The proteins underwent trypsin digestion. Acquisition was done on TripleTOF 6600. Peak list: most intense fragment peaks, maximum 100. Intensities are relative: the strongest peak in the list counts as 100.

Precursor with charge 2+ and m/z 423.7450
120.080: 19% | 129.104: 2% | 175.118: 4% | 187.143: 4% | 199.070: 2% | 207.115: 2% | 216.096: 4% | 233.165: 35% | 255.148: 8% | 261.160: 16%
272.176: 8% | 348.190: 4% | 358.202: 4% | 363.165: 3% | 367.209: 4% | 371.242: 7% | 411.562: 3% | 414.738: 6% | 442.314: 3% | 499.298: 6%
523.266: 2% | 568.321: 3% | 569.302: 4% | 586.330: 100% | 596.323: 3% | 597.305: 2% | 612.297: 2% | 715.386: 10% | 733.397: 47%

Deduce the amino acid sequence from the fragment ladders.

The precursor ion at m/z 423.7450 carries charge 2+, so its neutral mass is 845.475 Da.

y series, C-terminal end first, starting from the mass of water plus a proton (19.018):
y1 175.118: +156.100 = R
y2 272.176: +97.058 = P
y3 371.242: +99.066 = V
y4 499.298: +128.056 = Q
y5 586.330: +87.032 = S
y6 733.397: +147.067 = F
How far from the last y ion to MH+? 113.09 = L/I

Here is the b series, read from the N-terminus and starting from a proton (1.007):
b2 261.160: +260.153 = a mass that would fit F + L/I
b3 348.190: +87.030 = S

Peptide: IFSQVPR | calculated mass: 845.476 Da. The mass differences alone cannot distinguish L from I.

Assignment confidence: near certain, 99%
Marked peaks: {"175.118": "y1+ +R", "272.176": "y2+ +P", "371.242": "y3+ +V", "499.298": "y4+ +Q", "586.330": "y5+ +S", "733.397": "y6+ +F", "367.209": "y6++", "261.160": "b2+ +IF", "348.190": "b3+ +S", "255.148": "y2-NH3+", "568.321": "y5-H2O+", "569.302": "y5-NH3+", "715.386": "y6-H2O+", "358.202": "y6-H2O++", "233.165": "a2+", "414.738": "precursor-H2O++", "216.096": "int(SQ)", "363.165": "int(FSQ)", "120.080": "immonium F"}